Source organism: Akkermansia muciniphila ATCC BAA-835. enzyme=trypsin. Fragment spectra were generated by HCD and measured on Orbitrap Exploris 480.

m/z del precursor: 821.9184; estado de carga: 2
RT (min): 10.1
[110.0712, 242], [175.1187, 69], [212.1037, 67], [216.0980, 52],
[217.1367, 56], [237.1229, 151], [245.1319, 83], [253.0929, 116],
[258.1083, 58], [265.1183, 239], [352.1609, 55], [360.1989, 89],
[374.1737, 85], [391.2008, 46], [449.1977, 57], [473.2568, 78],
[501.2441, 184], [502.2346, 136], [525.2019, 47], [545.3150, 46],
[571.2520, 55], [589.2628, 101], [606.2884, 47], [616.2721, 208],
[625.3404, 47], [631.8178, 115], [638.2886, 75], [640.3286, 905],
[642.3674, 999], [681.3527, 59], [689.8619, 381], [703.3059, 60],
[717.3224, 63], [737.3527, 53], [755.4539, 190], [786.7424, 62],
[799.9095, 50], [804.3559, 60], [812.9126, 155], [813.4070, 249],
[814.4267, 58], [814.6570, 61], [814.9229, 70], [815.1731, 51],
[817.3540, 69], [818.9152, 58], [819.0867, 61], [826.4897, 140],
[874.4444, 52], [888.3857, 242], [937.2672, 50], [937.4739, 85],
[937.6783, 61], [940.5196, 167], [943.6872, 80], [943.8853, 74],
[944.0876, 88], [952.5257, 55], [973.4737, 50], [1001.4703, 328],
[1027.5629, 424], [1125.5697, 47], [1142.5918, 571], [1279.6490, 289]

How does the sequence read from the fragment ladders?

At charge 2+, a precursor m/z of 821.9184 gives a neutral mass of 1641.822 Da.

y ladder, starting at 19.018 for water plus a proton, read from the C-terminus:
y1 175.1187: +156.1009 = R
y3 360.1989: +185.0802 = maybe A + N, or G + Q; order not shown
y5 545.3150: +185.1161 = maybe G + K; order not shown
y6 642.3674: +97.0524 = P
y7 755.4539: +113.0865 = L/I
y8 826.4897: +71.0358 = A
y10 1027.5629: +201.0732 = maybe N + S; order not shown
y11 1142.5918: +115.0289 = D
y12 1279.6490: +137.0572 = H
From the end of the y ladder to the whole peptide (MH+): 363.18 = a gap that this step does not resolve

The b ladder begins at 1.007 (a proton) and is read from the N-terminus:
b2 265.1183: +264.1110 = maybe T + Y; order not shown
b4 501.2441: +236.1258 = maybe H + V; order not shown
b5 616.2721: +115.0280 = D
b6 703.3059: +87.0338 = S
b7 817.3540: +114.0481 = N
b8 888.3857: +71.0317 = A
b9 1001.4703: +113.0846 = L/I

Between the cleavages of b 265.1183 and y 1279.6490, by the precursor mass: 99.07 = V

Sequence with mass gaps: <264.1110>VHDSNALP<185.1161><185.0802>R. Each L may be isoleucine.

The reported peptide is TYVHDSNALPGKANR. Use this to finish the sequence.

TY weighs 264.111, for the gap of 264.1110.
GK weighs 185.116, for the gap of 185.1161.
AN weighs 185.080, for the gap of 185.0802.
Total: 1641.822 Da calculated, 1641.822 Da from the precursor.

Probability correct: 0.99
Explained peaks: 175.1187: y1+, 360.1989: y3+, 545.3150: y5+, 642.3674: y6+, 755.4539: y7+, 826.4897: y8+, 1027.5629: y10+, 1142.5918: y11+, 1279.6490: y12+, 640.3286: y12++, 689.8619: y13++, 265.1183: b2+, 501.2441: b4+, 616.2721: b5+, 703.3059: b6+, 817.3540: b7+, 888.3857: b8+, 1001.4703: b9+, 625.3404: y6-NH3+, 1125.5697: y11-NH3+, 631.8178: y12-NH3++, 681.3527: y13-NH3++, 237.1229: a2+, 973.4737: a9+, 812.9126: precursor-H2O++, 813.4070: precursor-NH3++, 253.0929: int(HD), 352.1609: int(VHD), 110.0712: H immonium